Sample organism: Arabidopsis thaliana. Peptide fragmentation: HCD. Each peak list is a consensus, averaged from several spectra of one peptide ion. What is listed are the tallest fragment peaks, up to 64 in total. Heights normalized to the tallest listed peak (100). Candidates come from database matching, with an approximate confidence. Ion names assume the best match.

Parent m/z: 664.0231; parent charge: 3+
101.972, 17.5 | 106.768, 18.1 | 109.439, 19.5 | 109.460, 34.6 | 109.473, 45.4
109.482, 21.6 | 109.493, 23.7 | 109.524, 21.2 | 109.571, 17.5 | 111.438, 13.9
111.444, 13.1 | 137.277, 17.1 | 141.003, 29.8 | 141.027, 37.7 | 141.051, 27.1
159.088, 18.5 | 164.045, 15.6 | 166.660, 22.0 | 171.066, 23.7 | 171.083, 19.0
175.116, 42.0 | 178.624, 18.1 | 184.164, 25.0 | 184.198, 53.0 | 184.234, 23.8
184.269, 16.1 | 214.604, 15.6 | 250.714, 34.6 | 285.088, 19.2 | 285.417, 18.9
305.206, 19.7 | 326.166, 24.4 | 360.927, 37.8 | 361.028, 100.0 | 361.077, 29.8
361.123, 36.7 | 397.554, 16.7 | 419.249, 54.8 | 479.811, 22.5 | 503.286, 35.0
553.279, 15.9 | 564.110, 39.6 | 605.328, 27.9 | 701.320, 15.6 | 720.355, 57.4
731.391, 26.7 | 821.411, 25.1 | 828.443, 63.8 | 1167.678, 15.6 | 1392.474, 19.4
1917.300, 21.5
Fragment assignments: Imm-W (159.088); y1 (175.116); whole tag (305.206); internal LDP (326.166); b1 (419.249); y4 (503.286); b2 (605.328); b3 (720.355); y6 (731.391); b4 (821.411); y7 (828.443)
Best candidate: [iTRAQ8plex]-NWDTILDPLDQSLR (confidence 99%)
Modifications: an iTRAQ 8-plex tag on the N-terminus; Formula: C81[13C]7H140N23[15N]O28; Calculated mass: 1989.0474 Da; Matched intensity: 28%; Protein match: Phospholipase A1-IIdelta (At2g42690, Q9SJI7); Protein positions: 16-29; Residues whose order the peaks leave open: I5-D7, L9-D10, Q11-L13